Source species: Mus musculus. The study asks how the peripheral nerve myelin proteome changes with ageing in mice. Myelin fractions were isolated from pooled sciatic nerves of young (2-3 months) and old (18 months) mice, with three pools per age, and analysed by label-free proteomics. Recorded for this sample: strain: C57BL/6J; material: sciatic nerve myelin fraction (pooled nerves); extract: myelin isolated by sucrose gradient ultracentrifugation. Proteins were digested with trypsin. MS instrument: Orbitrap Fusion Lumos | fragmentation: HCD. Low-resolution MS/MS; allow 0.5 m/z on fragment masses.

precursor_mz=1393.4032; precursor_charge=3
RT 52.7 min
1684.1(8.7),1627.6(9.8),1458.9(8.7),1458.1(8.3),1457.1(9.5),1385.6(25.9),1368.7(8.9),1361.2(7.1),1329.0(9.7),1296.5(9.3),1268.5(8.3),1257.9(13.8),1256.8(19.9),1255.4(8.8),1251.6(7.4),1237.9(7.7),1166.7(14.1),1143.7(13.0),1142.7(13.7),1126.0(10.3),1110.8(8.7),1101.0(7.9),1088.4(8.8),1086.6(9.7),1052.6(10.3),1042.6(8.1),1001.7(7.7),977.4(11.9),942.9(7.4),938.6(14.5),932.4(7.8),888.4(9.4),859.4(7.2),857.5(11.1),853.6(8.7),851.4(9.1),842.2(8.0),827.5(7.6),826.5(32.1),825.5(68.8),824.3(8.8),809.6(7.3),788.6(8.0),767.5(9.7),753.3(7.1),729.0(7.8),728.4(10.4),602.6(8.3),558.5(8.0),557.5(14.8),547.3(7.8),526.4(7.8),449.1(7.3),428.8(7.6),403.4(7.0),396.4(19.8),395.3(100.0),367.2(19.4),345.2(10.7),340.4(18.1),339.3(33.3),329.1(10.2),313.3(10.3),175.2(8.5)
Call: LISMAYGQIGMIQALGGFFSYFVILAENGFLPGNLVGIR isolated at M+1 - speculative, 35% / LISMAYGQIGMIQALGGFFSYFVILAEN(+0.98)GFLPGNLVGIR - speculative, 15% / LISMAYGQ(+0.98)IGMIQALGGFFSYFVILAENGFLPGNLVGIR - speculative, 10% / LISMAYGQIGMIQ(+0.98)ALGGFFSYFVILAENGFLPGNLVGIR - speculative, 5% / anything else - speculative, 35%
Precursor neutral mass: 4177.188 Da (M+1 peak)
Labelled peaks (best match): y1 (175.2), y3 (345.2), y5 (557.5), y7 (728.4), y14^2 (729.0), y8 (825.5), y8 13C (826.5), y16^2 (842.2), y9 (938.6), b9 (977.4), y11 (1142.7), y12 (1256.8), y12 13C (1257.9), b25^2 (1361.2), y13-NH3 (1368.7), y13 (1385.6)